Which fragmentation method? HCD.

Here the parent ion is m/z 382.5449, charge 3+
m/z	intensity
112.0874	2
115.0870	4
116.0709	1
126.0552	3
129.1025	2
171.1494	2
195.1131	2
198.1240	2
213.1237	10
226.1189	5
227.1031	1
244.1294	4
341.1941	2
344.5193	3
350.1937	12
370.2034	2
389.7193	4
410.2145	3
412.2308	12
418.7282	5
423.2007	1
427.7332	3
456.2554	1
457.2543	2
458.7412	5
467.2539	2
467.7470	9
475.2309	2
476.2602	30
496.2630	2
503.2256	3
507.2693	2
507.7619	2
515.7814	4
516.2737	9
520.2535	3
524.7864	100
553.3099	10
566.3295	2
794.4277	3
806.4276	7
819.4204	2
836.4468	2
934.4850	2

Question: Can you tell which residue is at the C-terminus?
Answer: Proline, P.

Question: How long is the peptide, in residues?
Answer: The peptide is 11 residues long.

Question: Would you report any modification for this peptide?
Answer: No, there is none to report.

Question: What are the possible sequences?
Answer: PPQGGRPSRPP
ID confidence: 0.99
Runners-up: none

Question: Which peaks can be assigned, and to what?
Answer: 112.0874: immonium R-NH3 | 116.0709: y1 | 195.1131: b2 | 198.1240: int. PQ-CO | 213.1237: y2 | 226.1189: int. PQ | 341.1941: int. RPS | 350.1937: y10+++ | 412.2308: y8++ | 456.2554: y4 | 458.7412: b9-NH3++ | 467.2539: b9++ | 467.7470: y9-NH3++ | 476.2602: y9++ | 496.2630: int. PQGGR | 507.2693: b10-NH3++ | 515.7814: b10++ | 516.2737: y10-NH3++ | 524.7864: y10++ | 553.3099: y5 | 806.4276: y8-NH3 | 934.4850: y9-NH3